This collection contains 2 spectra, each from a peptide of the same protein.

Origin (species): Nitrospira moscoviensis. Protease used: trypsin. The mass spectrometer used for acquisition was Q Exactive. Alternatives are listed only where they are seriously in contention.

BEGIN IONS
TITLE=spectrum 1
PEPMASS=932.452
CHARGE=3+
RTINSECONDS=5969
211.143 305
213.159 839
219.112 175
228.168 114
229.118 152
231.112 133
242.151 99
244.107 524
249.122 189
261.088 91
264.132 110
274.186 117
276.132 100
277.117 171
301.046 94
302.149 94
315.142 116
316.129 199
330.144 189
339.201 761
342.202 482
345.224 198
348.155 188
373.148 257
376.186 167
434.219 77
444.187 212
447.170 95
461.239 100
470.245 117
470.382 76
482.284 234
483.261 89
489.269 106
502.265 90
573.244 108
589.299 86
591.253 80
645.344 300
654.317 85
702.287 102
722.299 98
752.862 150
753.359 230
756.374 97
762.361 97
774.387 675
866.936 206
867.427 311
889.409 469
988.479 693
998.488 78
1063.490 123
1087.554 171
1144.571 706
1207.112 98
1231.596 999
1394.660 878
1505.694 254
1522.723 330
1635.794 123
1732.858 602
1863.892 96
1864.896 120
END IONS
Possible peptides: {"LVEFAGWEMPIQYSGVVDEYHAVR": "near certain, 99%"}
Identified fragments: y11 1231.596, y12 1394.660, b2 213.159, int(PIQ) 339.201, y10 1144.571, y8 988.479, y6 774.387, y15 1732.858, int(GW) 244.107, b3 342.202, y7 889.409, y13 1522.723, int(PI) 211.143, y5 645.344, int(GWE) 373.148, y13-NH3 1505.694, y4 482.284, y13-NH3 2+ 753.359, int(AGWE) 444.187, y15 2+ 866.936, int(WE) 316.129, y3 345.224, int(EF-CO) 249.122, int(EFA-H2O) 330.144, int(EFA) 348.155, int(FA) 219.112, y9 1087.554, int(EF) 277.117, int(VEF) 376.186, int(VE) 229.118, y13-H2O 2+ 752.862, b9 1063.490, y14 1635.794, y16 isotope 1864.896, y2 274.186, int(MPIQ) 470.245, int(AGW) 315.142, b4 489.269, int(FAG) 276.132, int(IQ) 242.151, y6-H2O 756.374, y16 1863.892, int(WEM) 447.170, int(EM) 261.088, int(PIQY) 502.265, int(PIQYS) 589.299

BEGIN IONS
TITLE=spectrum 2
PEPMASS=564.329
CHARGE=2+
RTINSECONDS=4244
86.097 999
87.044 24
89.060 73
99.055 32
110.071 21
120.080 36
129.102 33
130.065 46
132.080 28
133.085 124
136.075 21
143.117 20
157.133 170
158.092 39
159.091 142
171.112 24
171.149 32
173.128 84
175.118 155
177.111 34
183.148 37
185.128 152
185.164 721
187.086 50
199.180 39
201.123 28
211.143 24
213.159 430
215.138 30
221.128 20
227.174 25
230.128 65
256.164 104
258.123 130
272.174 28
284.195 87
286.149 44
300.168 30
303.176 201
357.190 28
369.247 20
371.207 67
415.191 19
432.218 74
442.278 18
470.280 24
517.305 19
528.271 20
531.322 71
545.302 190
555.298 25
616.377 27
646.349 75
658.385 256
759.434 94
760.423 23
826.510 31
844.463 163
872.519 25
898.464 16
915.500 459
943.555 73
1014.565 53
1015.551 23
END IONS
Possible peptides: {"IVAWLLEQR": "near certain, 99%"}
Identified fragments: imm L/I 86.097, a2 185.164, y7 915.500, b2 213.159, y5 658.385, y2 303.176, y4 545.302, y6 844.463, y1 175.118, imm W 159.091, int(AW) 258.123, b3 284.195, y3 432.218, int(AWL) 371.207, int(AW-CO) 230.128, y8 1014.565, y2-NH3 286.149, int(LL-CO) 199.180, y1-NH3 158.092, int(WL) 300.168, int(VAW) 357.190, int(WL-CO) 272.174, int(LL) 227.174, int(VA) 171.112, int(VA-CO) 143.117, y4-NH3 528.271, y3-NH3 415.191

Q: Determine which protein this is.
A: Aminomethyltransferase (gcvT, A0A0K2G6S5).

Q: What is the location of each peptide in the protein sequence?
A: LVEFAGWEMPIQYSGVVDEYHAVR (17-40), IVAWLLEQR (119-127).

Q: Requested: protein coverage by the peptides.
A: 9% (33 of 367 residues).